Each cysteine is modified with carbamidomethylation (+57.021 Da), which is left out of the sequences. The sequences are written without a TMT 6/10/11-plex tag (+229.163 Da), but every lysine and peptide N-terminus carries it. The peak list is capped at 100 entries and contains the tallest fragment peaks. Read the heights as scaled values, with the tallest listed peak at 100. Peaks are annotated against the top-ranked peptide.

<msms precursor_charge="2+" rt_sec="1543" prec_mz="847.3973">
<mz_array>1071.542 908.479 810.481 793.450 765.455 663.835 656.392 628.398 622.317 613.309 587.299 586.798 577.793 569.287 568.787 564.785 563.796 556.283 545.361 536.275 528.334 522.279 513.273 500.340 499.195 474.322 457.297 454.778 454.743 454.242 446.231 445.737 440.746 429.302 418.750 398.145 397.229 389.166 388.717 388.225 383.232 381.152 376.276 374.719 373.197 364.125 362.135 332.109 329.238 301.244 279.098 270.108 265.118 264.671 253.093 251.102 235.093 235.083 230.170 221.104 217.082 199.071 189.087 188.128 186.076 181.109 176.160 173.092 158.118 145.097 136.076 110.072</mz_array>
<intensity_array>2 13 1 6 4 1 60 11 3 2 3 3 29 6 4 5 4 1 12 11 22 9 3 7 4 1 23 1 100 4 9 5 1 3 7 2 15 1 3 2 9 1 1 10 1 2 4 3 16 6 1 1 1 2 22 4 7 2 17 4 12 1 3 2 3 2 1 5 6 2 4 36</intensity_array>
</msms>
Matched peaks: 235.09 is y2; 329.24 is b1; 457.30 is b2; 528.33 is b3; 656.39 is b4; 793.45 is b5; 908.48 is b6; 454.74 is b6(2+); 1071.54 is b7; 536.28 is b7(2+); 586.80 is b8(2+); 622.32 is b9(2+); 217.08 is y2-H2O; 332.11 is y3-H2O; 445.74 is b6-H2O(2+); 446.23 is b6-NH3(2+); 577.79 is b8-H2O(2+); 613.31 is b9-H2O(2+); 663.84 is b10-H2O(2+); 301.24 is a1; 429.30 is a2; 500.34 is a3; 628.40 is a4; 765.46 is a5; 145.10 is int TA-CO; 173.09 is int TA; 251.10 is int DY-CO; 253.09 is int HD; 265.12 is int YT; 279.10 is int DY; 381.15 is int QHD; 389.17 is int TATD; 110.07 is immonium H; 136.08 is immonium Y; 230.17 is intact tag; 587.30 is b8(2+) iso1
Hits:
#1 VQAQHDYTATDTD [firm]
Chemical formula: C68[13C]4H109N18[15N]O28
Calculated monoisotopic mass: 1692.7794 Da
Precursor mass error: +0.4 ppm
Share of listed intensity explained: 76%
Backbone bonds with an ion: 10 of 12
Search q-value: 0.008
Taxon: Mus musculus
Neutral mass: 1692.780 Da
Termini: one end was not made by the enzyme

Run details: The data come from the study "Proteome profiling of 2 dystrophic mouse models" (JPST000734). Biological source: Mus musculus. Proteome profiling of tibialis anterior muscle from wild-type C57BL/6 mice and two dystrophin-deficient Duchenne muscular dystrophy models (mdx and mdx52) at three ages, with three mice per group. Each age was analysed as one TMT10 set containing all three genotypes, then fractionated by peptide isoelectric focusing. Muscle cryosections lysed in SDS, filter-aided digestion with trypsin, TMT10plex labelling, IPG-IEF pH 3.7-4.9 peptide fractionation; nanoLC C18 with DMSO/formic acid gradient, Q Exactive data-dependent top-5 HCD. Recorded for this sample: strain: C57BL/6 background; material: tibialis anterior muscle; health: mixed: healthy and Duchenne muscular dystrophy models; time: 16 weeks of age; multiplexed genotypes: wild type, mdx, mdx52 (3 mice each); fraction: IEF fraction 15. Digestion enzyme: trypsin. MS instrument: Q Exactive | fragmentation: HCD.